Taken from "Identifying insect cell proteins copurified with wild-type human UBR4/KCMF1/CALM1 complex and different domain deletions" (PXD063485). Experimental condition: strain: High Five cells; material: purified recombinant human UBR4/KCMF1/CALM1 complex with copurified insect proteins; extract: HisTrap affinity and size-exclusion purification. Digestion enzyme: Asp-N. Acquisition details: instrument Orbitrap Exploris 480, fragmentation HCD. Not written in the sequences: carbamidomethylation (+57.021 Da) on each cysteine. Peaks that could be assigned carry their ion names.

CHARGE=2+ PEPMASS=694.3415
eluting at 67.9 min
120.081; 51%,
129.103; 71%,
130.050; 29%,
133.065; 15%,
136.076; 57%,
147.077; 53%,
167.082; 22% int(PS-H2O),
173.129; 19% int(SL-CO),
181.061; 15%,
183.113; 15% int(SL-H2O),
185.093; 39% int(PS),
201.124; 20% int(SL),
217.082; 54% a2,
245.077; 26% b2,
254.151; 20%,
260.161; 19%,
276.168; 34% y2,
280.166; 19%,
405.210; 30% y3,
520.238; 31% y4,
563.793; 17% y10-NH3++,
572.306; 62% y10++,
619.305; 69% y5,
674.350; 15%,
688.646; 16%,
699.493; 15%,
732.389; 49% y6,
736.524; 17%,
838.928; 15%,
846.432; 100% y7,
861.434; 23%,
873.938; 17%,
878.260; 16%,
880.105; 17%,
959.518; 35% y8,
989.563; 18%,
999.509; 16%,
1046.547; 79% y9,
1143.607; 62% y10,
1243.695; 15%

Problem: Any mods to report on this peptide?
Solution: No.

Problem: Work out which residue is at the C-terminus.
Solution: R, that is, arginine.

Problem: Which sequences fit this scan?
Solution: DEPSLNLVDETR
Match probability: 99%
Not ruled out: none close